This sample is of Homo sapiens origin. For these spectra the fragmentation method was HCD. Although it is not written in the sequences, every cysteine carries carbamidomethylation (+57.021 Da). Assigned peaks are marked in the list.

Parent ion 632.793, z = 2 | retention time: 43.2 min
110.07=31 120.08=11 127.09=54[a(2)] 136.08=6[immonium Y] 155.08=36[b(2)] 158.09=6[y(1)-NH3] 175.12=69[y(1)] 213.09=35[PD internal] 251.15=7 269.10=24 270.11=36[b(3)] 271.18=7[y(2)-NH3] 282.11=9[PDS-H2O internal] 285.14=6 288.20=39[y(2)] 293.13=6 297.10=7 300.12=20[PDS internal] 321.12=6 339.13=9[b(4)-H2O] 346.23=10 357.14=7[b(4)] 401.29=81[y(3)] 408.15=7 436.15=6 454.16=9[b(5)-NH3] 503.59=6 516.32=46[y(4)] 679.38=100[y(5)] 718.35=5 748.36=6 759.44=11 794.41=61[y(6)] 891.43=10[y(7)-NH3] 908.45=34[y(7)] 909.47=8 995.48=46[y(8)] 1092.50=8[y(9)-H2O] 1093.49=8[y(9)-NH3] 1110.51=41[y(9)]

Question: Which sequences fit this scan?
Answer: GPDSNDYDILR
Confidence: strong, 90%
Next best: nothing close

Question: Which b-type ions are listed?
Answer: b2, b3 and b4.